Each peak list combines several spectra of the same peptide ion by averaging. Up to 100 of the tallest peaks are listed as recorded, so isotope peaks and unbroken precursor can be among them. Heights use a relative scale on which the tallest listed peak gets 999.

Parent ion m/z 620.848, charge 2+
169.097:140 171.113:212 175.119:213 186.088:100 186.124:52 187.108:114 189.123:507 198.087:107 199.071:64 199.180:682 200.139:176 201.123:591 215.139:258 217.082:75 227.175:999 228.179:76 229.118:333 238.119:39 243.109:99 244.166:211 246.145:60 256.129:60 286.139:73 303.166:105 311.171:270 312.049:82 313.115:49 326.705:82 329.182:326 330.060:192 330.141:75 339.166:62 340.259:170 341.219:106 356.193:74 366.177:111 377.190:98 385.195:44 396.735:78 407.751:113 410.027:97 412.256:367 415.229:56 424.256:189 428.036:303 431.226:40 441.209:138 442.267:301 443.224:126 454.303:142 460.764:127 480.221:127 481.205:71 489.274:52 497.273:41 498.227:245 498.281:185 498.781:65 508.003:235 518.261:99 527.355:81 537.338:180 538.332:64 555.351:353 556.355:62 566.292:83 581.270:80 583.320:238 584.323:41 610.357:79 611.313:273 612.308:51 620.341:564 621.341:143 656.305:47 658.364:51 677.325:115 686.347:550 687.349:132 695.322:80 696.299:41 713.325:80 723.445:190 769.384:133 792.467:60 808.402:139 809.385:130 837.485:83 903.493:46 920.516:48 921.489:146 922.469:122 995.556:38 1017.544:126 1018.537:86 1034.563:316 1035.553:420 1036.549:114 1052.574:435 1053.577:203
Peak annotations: 171.113 [y2-H2O] | 189.123 [y2] | 199.180 [a2] | 227.175 [b2] | 228.179 [b2 isotope] | 238.119 [PAS-H2O internal] | 243.109 [QGG internal] | 246.145 [y3] | 256.129 [PAS internal] | 303.166 [y4] | 311.171 [INT-H2O internal] | 329.182 [INT internal] | 330.141 [SQGG internal] | 340.259 [b3] | 341.219 [LIN internal] | 356.193 [QGGI internal] | 431.226 [y5] | 441.209 [PASQG internal] | 442.267 [LINT internal] | 454.303 [b4] | 498.227 [PASQGG internal] | 518.261 [y6] | 527.355 [a5] | 537.338 [b5-H2O] | 555.351 [b5] | 556.355 [b5 isotope] | 686.347 [y8] | 687.349 [y8 isotope] | 723.445 [b7] | 769.384 [y9-H2O] | 792.467 [b8-H2O] | 920.516 [b9-H2O] | 995.556 [b10] | 1034.563 [b11-H2O] | 1035.553 [b11-NH3] | 1036.549 [b11-NH3 isotope] | 1052.574 [b11] | 1053.577 [b11 isotope]
Best match: ILINTPASQGGIG
Match confidence: confident, 99%
Chemical formula: C54H93N15O18
Theoretical neutral mass: 1239.6823 Da
Share of listed intensity explained: 49%
Cleavages seen: 9 of 12
Source protein: Bifunctional aldehyde-alcohol dehydrogenase AdhE (adhE, P0A9Q7)
Location: 394-406
Taxon: Escherichia coli

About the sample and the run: Sample origin: Escherichia coli. The technique used to fragment the peptides was HCD.